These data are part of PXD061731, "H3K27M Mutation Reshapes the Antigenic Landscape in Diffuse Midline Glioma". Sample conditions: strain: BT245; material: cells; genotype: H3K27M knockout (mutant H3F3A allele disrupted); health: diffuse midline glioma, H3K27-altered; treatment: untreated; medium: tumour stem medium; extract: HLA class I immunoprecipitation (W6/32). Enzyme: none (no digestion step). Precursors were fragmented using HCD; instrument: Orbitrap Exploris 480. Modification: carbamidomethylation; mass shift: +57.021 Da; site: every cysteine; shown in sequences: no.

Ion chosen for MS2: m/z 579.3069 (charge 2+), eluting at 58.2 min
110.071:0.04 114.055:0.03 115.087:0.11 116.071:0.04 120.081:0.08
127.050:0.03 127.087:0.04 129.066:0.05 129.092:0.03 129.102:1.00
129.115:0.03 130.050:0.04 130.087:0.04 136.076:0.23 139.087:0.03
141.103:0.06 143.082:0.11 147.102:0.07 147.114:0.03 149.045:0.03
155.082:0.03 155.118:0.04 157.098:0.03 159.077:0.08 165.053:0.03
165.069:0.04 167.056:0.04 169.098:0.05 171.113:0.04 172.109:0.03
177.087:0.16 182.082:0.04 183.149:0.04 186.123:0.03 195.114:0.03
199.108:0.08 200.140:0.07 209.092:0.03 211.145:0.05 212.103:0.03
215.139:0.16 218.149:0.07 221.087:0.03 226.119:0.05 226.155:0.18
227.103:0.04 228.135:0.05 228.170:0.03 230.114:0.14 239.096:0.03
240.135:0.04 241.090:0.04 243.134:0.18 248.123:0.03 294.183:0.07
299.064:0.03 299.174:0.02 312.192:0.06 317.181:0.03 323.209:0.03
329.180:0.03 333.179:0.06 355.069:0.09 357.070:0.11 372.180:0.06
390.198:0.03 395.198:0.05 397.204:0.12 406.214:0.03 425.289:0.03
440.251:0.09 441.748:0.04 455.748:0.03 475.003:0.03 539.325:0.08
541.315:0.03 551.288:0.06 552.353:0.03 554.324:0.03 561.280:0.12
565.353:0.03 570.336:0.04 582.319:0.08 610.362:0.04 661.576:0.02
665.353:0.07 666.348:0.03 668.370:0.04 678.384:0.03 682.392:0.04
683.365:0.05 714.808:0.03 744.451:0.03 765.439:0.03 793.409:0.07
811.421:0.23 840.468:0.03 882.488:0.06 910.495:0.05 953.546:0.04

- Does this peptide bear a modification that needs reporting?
  No modification to report.

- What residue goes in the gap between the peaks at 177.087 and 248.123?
  With a residue mass of 71.037, alanine (A) matches the gap of 71.036.

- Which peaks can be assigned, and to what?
  159.077 [y2-H2O] | 177.087 [y2] | 215.139 [a2] | 230.114 [y3-H2O] | 243.134 [b2] | 248.123 [y3] | 294.183 [PLT-H2O internal] | 299.174 [QVA internal] | 312.192 [PLT internal] | 329.180 [y4-H2O] | 372.180 [b3] | 440.251 [PLTQ internal] | 554.324 [a5] | 582.319 [b5] | 610.362 [PLTQVA internal] | 665.353 [b6-H2O] | 683.365 [b6] | 793.409 [b7-H2O] | 811.421 [b7] | 910.495 [b8]

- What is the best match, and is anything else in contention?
  LEEPLTQVAAS, probability 0.99